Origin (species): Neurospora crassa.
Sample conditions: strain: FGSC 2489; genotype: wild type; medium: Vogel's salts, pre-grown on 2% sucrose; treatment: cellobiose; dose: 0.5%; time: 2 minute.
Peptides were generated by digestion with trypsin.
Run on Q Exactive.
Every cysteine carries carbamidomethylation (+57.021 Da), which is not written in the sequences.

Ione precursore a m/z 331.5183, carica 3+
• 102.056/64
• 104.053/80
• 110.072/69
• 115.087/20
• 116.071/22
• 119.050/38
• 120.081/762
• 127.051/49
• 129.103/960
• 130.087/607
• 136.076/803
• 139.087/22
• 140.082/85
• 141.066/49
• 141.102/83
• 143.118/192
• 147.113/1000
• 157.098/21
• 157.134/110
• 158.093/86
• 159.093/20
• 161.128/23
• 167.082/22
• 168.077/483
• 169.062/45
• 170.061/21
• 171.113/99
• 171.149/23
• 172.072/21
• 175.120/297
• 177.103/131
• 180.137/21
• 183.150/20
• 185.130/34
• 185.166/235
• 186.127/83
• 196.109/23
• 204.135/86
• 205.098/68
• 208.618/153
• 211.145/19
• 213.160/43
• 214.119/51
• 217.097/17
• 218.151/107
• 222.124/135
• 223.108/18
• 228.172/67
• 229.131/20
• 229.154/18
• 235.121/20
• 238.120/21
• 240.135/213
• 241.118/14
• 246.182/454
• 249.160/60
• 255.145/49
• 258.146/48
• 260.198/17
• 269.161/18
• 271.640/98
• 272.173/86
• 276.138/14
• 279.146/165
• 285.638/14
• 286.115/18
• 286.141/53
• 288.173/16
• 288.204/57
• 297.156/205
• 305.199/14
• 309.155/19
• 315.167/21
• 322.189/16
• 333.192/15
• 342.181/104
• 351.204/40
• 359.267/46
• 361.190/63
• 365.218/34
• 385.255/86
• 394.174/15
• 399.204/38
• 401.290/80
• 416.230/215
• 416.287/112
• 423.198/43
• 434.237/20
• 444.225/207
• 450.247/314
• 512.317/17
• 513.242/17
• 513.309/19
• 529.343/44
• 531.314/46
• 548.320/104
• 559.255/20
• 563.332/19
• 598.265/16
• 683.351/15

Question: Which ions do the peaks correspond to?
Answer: 147.11 (y1 +K), 246.18 (y2 +V), 359.27 (y3 +L), 180.14 (y3^2+), 416.29 (y4 +G), 531.31 (y5 +D), 258.15 (b2 +EK), 315.17 (b3 +G), 129.10 (y1-18), 130.09 (y1-17), 228.17 (y2-18), 229.15 (y2-17), 513.31 (y5-18), 240.14 (b2-18), 241.12 (b2-17), 297.16 (b3-18), 444.23 (b4-18), 223.11 (b4-17^2+), 559.26 (b5-18), 102.06 (a1), 286.14 (DGL internal), 333.19 (KGF internal), 120.08 (F immonium)

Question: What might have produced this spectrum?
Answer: EKGFDGLVK (confidence 0.99)